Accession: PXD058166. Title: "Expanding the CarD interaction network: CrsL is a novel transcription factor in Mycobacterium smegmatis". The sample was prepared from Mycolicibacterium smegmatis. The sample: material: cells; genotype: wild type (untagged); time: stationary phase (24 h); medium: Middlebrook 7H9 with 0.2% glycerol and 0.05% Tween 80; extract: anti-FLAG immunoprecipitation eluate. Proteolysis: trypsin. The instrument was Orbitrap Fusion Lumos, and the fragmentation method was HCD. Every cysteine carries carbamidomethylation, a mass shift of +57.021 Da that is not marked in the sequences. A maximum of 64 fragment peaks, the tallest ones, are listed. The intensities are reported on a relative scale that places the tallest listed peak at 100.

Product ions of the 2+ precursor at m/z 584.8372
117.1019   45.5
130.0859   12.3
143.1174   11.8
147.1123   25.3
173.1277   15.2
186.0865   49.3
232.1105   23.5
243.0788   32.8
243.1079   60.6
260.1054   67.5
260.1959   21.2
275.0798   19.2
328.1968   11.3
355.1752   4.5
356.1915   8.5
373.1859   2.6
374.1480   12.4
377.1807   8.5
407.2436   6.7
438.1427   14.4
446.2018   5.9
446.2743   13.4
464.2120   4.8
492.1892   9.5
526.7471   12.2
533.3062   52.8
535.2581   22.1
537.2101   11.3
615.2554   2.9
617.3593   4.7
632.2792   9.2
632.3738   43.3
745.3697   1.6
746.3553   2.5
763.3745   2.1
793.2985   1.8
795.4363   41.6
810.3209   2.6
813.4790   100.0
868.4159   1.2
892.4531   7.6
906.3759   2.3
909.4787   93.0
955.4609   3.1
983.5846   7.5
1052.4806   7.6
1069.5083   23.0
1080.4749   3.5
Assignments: 617.3593 = y(5) | 813.4790 = y(7) | 407.2436 = y(7)^2+ | 983.5846 = y(9) | 186.0865 = b(2) | 243.1079 = b(3) | 356.1915 = b(4) | 373.1859 = y(3)-18 | 328.1968 = a(4)
Ranked matches:
#1 NAGIPVILTDR 90%
Modified residues: none; Calculated monoisotopic mass: 1167.6612 Da; Precursor error: -1.1 ppm; Bonds covered: 4 of 10; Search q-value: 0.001
Likely co-fragmented peptide: VCNYVSWIK [z=2] - 147.1123 = y(1) | 260.1054 = b(2) | 260.1959 = y(2) | 374.1480 = b(3) | 446.2743 = y(3) | 533.3062 = y(4) | 537.2101 = b(4) | 632.3738 = y(5) | 795.4363 = y(6) | 909.4787 = y(7) | 1069.5083 = y(8)